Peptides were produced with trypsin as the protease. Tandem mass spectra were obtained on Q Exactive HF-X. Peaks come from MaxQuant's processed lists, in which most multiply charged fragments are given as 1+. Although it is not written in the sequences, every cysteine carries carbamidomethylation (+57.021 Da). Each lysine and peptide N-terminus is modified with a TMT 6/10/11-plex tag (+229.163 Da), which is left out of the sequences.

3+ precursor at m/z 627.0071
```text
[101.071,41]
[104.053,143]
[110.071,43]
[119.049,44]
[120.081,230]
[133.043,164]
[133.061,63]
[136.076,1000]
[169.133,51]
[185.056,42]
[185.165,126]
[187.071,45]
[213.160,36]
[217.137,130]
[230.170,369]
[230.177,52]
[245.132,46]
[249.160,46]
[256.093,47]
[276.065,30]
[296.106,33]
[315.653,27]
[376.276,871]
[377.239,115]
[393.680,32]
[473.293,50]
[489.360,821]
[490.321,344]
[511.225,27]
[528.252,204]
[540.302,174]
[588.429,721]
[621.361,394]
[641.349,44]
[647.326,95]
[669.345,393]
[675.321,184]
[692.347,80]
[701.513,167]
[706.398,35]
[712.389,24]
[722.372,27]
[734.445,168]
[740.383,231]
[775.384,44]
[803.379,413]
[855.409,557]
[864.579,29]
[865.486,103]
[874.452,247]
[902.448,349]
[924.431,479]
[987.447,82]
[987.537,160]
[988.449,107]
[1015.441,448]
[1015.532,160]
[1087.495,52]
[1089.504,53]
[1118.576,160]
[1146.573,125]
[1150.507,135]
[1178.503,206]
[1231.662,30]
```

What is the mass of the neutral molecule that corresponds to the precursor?
A neutral mass of 1877.999 Da follows from (m/z − 1.00728) × 3.

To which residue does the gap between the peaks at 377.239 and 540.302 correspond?
Spacing 163.063 -> tyrosine (Y), residue mass 163.063.

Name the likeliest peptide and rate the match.
  FYEADCYIVLK - confident, 99%

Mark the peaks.
120.081,Imm-F
133.043,Imm-C(cam)
136.076,Imm-Y
185.165,internal IV-CO
187.071,internal AD
213.160,internal IV
230.170,intact tag
276.065,internal DC
376.276,y1
377.239,b1
489.360,y2
540.302,b2
588.429,y3
641.349,a3
669.345,b3
701.513,y4
712.389,a4
722.372,b4-H2O
740.383,b4
855.409,b5
864.579,y5
987.447,a6
1015.441,b6
1150.507,a7
1178.503,b7

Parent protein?
Protein flightless-1 homolog (FLII, Q13045), residues 522 to 532.

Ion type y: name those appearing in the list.
y1, y2, y3, y4 and y5.

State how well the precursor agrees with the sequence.
The calculated m/z equals 627.0074; accordingly, the error equals -0.4 ppm.

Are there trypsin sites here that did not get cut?
None.